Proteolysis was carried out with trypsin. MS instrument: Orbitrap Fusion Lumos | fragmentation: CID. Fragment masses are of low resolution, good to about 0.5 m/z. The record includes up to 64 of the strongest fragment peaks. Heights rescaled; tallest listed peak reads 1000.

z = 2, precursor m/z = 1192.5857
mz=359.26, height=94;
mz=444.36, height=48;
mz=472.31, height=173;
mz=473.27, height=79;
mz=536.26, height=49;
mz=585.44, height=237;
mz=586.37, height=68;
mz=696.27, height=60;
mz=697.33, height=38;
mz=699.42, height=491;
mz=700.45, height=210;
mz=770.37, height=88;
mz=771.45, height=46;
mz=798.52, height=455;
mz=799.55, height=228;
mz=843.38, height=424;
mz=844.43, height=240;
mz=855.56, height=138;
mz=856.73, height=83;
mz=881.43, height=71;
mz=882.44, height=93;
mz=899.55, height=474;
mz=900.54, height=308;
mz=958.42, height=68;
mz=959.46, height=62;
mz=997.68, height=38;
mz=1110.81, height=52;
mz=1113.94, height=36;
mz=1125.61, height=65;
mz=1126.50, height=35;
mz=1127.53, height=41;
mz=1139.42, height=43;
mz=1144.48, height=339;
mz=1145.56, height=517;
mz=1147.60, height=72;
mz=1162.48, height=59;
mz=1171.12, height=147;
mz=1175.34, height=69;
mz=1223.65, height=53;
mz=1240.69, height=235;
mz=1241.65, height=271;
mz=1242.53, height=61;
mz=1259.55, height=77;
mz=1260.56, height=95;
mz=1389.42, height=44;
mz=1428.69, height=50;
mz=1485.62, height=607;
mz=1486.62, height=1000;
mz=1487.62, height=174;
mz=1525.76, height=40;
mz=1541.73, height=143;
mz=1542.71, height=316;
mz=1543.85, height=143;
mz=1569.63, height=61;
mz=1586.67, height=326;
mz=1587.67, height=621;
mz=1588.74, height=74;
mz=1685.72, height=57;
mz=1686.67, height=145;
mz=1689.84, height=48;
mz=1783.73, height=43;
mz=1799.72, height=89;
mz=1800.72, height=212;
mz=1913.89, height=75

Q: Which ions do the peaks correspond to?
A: 536.26 (y2+ +C[Carbamidomethyl]K[TMT6plex]) | 696.27 (y3+ +C[Carbamidomethyl]) | 843.38 (y4+ +F) | 958.42 (y5+ +D) | 1144.48 (y6+ +W) | 1259.55 (y7+ +D) | 1485.62 (y9+ +PE) | 1586.67 (y10+ +T) | 1685.72 (y11+ +V) | 1799.72 (y12+ +N) | 472.31 (b2+ +[TMT6plex]-EL) | 585.44 (b3+ +L) | 699.42 (b4+ +N) | 798.52 (b5+ +V) | 899.55 (b6+ +T) | 1125.61 (b8+ +PE) | 1240.69 (b9+ +D) | 1541.73 (b11+ +WD) | 1127.53 (y6-NH3+) | 1569.63 (y10-NH3+) | 881.43 (b6-H2O+) | 882.44 (b6-NH3+) | 1223.65 (b9-NH3+) | 444.36 (a2+) | 770.37 (a5+) | 359.26 (b1+ or y1-NH3+) | 586.37 (b3+ isotope) | 700.45 (b4+ isotope) | 799.55 (b5+ isotope) | 844.43 (y4+ isotope) | 900.54 (b6+ isotope)

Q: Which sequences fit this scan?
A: {"[TMT6plex]-ELLNVTPEDWDFC[Carbamidomethyl]C[Carbamidomethyl]K[TMT6plex]": 0.99}

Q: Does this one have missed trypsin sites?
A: The peptide contains none.

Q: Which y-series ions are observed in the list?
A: y2, y3, y4, y5, y6, y7, y9, y10, y11 and y12.

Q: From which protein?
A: 5'-nucleotidase domain-containing protein 1 (NT5DC1, Q5TFE4), residues 50 to 64.